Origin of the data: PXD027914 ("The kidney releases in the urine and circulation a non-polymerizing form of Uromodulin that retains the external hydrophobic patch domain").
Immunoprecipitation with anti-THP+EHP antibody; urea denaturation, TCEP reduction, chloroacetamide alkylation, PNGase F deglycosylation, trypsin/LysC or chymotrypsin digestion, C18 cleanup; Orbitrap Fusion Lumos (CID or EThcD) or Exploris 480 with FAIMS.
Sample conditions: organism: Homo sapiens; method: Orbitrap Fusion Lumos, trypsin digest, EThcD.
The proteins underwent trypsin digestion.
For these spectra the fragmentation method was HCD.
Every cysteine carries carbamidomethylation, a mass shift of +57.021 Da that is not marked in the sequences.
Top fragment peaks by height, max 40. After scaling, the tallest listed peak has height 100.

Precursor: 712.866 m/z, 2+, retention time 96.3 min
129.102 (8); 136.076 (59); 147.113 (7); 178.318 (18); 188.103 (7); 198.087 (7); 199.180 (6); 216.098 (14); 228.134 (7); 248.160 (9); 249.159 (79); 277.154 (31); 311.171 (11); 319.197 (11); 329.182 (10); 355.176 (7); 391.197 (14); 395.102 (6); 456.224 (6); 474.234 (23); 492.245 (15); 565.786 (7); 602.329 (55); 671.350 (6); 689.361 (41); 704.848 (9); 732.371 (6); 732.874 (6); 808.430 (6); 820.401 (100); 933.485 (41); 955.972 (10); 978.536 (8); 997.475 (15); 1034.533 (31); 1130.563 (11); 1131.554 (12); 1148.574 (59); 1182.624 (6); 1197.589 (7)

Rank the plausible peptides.
YLNTIMSPWATK (confident, 99%)

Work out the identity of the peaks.
820.401 [y7], 249.159 [a2], 136.076 [Imm-Y], 1148.574 [y10], 602.329 [y5], 689.361 [y6], 933.485 [y8], 277.154 [b2], 1034.533 [y9], 474.234 [b4-H2O], 492.245 [b4], 216.098 [NT internal], 391.197 [b3], 1131.554 [y10-NH3], 319.197 [y3], 311.171 [LNT-H2O internal], 1130.563 [y10-H2O], 329.182 [LNT internal], 248.160 [y2], 129.102 [y1-H2O], 228.134 [LN internal], 147.113 [y1], 198.087 [NT-H2O internal], 188.103 [NT-CO internal], 355.176 [PWA internal], 565.786 [y10-H2O++], 456.224 [PWAT internal], 671.350 [y6-H2O]

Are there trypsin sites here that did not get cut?
No missed sites.

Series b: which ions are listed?
b2, b3 and b4.